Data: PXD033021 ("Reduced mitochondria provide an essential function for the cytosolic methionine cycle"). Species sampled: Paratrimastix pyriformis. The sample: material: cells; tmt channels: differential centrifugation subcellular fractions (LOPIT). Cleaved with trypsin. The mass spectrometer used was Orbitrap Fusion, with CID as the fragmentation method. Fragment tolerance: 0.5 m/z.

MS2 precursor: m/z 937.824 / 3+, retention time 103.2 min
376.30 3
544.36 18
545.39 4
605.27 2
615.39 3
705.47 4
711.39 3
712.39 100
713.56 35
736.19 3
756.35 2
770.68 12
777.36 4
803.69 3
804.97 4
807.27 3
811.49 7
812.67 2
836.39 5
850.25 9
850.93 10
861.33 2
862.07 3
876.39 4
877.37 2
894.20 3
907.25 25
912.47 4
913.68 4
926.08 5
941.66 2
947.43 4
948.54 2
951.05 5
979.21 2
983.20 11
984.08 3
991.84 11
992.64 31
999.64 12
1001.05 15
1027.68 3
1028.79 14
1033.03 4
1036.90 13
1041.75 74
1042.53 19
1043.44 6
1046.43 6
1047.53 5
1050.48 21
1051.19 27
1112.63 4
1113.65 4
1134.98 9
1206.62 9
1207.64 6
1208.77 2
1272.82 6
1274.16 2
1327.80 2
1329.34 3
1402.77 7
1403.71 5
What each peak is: 376.30 -> y1 +K[TMT6plex], 544.36 -> y3 +PA, 615.39 -> y4 +A, 712.39 -> y5 +P, 811.49 -> y6 +V, 912.47 -> y7 +T, 999.64 -> y8 +S, 1112.63 -> y9 +I, 1272.82 -> y10 +C[Carbamidomethyl], 705.47 -> y11++ +H, 803.69 -> y13++ +PV, 777.36 -> b5, 876.39 -> b6 +V, 947.43 -> b7 +A, 1046.43 -> b8 +V, 1206.62 -> b9 +C[Carbamidomethyl], 1402.77 -> b11 +PV, 770.68 -> b12++ +H, 850.25 -> b13++ +C[Carbamidomethyl], 907.25 -> b14++ +I, 1001.05 -> b16++ +ST, 1050.48 -> b17++ +V, 1134.98 -> b19++ +PA, 991.84 -> b16-H2O++, 1041.75 -> b17-H2O++, 545.39 -> y3 iso1, 713.56 -> y5 iso1, 812.67 -> y6 iso1, 877.37 -> b6 iso1, 948.54 -> b7 iso1, 1047.53 -> b8 iso1, 1207.64 -> b9 iso1, 1403.71 -> b11 iso1
First choice: [TMT6plex]-GC[Carbamidomethyl]GLC[Carbamidomethyl]VAVC[Carbamidomethyl]PVHC[Carbamidomethyl]ISTVPAPAK[TMT6plex] [99%]
PTMs: a TMT 6/10/11-plex tag on the N-terminus, carbamidomethylation on C2, carbamidomethylation on C5, carbamidomethylation on C9, carbamidomethylation on C13 and a TMT 6/10/11-plex tag on K22 | Share of listed intensity explained: 68% | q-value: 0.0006 | Observed mass: 2810.450 Da | Residues the ladder does not order: G1-C5, P10-V11, P20-A21